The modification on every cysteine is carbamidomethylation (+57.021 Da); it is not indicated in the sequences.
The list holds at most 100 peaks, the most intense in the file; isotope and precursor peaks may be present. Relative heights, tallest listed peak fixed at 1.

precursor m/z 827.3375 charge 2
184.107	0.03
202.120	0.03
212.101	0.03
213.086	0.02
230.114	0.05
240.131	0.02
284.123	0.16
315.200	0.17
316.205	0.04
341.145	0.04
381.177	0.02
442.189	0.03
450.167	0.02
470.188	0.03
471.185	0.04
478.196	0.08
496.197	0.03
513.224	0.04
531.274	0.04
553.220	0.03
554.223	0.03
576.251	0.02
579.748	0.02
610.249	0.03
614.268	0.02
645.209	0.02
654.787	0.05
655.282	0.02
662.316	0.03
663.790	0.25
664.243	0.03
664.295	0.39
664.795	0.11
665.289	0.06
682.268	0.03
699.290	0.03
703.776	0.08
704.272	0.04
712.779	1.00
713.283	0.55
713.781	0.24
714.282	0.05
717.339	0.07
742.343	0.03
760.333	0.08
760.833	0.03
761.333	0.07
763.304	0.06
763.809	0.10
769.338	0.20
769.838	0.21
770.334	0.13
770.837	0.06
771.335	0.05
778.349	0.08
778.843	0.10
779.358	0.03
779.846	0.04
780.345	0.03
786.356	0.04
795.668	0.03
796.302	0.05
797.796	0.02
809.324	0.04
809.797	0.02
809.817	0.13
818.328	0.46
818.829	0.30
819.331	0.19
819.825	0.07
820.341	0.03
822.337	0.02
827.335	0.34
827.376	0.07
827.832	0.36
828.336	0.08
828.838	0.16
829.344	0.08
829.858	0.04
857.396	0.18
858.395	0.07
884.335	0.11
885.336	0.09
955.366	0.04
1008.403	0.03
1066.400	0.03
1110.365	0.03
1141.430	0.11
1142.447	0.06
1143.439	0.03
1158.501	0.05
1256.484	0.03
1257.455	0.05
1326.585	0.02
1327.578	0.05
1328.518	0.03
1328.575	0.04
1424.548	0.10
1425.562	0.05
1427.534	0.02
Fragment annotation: 315.20 is y3 +PAK, 531.27 is y5 +SE, 717.34 is y7 +GE, 884.34 is y8 +S[Phospho], 955.37 is y9 +A, 478.20 is y9++, 1141.43 is y11 +GE, 664.24 is y13++ +AD, 1424.55 is y14 +P, 712.78 is y14++, 763.30 is y15++ +T, 230.11 is b2 +QT, 513.22 is b5 +PAD, 699.29 is b7 +GE, 786.36 is y8-H3PO4, 857.40 is y9-H3PO4, 1066.40 is y10-H2O, 1158.50 is y12-H3PO4, 579.75 is y12-H3PO4++, 1326.59 is y14-H3PO4, 663.79 is y14-H3PO4++, 703.78 is y14-H2O++, 212.10 is b2-H2O, 213.09 is b2-NH3, 381.18 is b4-NH3, 496.20 is b5-NH3, 553.22 is b6-NH3, 682.27 is b7-NH3, 202.12 is a2, 778.35 is precursor-H3PO4++, 818.33 is precursor-H2O++, 827.34 is precursor++, 284.12 is PAD internal, 341.15 is PADG internal, 470.19 is PADGE internal, 316.21 is y3 isotope, 664.30 is y14-H3PO4++ isotope, 664.80 is y14-H3PO4++ 2nd isotope, 704.27 is y14-H2O++ isotope, 713.28 is y14++ isotope, 713.78 is y14++ 2nd isotope, 714.28 is y14++ 3rd isotope, 763.81 is y15++ isotope, 818.83 is precursor-H2O++ isotope, 819.33 is precursor-H2O++ 2nd isotope, 827.83 is precursor++ isotope, 828.34 is precursor++ 2nd isotope, 828.84 is precursor++ 3rd isotope, 858.40 is y9-H3PO4 isotope, 885.34 is y8 isotope, 1425.56 is y14 isotope
Sequence: QTPADGEAS[Phospho]GESEPAK
How sure: 99%
Runners-up: -
Modifications: phosphorylation on S9
Formula: C63H101N18O32P
Calculated mass: 1652.6567 Da
Bond coverage: 9 of 15
Source protein: Solute carrier family 12 member 2 (SLC12A2, P55011)
Location: 115-130
Species: Homo sapiens
Observed mass: 1652.660 Da
Stretches of unproven order: A4-D5, G6-E7, G10-E11, S12-E13, P14-K16

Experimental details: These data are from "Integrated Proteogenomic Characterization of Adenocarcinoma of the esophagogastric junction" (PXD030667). The sample was sourced from Homo sapiens. The proteins had been digested by trypsin. Spectrometer: autoflex.